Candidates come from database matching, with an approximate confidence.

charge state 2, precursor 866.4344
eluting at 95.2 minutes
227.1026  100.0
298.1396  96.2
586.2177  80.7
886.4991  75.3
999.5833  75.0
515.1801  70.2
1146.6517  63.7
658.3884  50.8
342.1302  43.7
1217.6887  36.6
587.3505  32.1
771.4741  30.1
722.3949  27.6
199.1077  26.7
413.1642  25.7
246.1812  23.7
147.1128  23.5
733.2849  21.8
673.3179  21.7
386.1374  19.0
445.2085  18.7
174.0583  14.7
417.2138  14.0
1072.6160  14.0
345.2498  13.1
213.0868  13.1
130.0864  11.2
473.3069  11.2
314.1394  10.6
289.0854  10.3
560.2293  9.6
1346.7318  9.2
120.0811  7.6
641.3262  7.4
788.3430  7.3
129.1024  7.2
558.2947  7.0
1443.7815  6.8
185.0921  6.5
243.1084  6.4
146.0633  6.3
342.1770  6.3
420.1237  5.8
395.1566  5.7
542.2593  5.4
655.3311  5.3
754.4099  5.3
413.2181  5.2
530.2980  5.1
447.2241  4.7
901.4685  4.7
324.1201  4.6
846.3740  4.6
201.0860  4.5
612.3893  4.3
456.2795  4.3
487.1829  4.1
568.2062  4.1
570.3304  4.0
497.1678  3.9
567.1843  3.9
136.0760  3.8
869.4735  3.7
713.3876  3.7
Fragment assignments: {"120.0811": "imm. F", "129.1024": "y1-H2O", "130.0864": "y1-NH3", "146.0633": "a1", "147.1128": "y1", "174.0583": "b1", "185.0921": "internal DP-CO", "199.1077": "internal PE-CO", "201.0860": "internal EA", "213.0868": "internal DP", "227.1026": "internal PE", "243.1084": "internal NQ", "246.1812": "y2", "289.0854": "b2", "298.1396": "internal PEA", "324.1201": "internal DPE-H2O", "342.1302": "internal DPE", "342.1770": "internal NQV", "345.2498": "y3", "386.1374": "b3", "413.1642": "internal DPEA", "445.2085": "internal PEAF", "447.2241": "internal AFLD", "456.2795": "y4-NH3", "473.3069": "y4", "487.1829": "a4", "497.1678": "b4-H2O", "515.1801": "b4", "558.2947": "internal PEAFL", "568.2062": "b5-H2O", "570.3304": "y5-NH3", "586.2177": "b5", "587.3505": "y5", "658.3884": "y6", "673.3179": "internal PEAFLD", "713.3876": "y13-H2O²⁺", "722.3949": "y13²⁺", "733.2849": "b6", "771.4741": "y7", "846.3740": "b7", "869.4735": "y8-NH3", "886.4991": "y8", "999.5833": "y9", "1146.6517": "y10", "1217.6887": "y11", "1346.7318": "y12", "1443.7815": "y13"}
Candidates:
* [Acetyl]-MDPEAFLDIANQVVK (confident, 99%)
Mods: acetylation on the N-terminus
Mass error: -0.4 ppm
Explained intensity: 91%
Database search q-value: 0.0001
Protein: Trimeric intracellular cation channel type 1B.1 (PSYICH_LOCUS58, A0A9P0CDR7)
Location: 1-15
Organism: Psylliodes chrysocephalus
Precursor neutral mass: 1730.854 Da

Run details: The analysed material came from Psylliodes chrysocephalus. Recorded for this sample: material: whole body, adult females (pool of 4). Proteolysis: trypsin. Tandem mass spectra were obtained on Q Exactive by means of HCD fragmentation.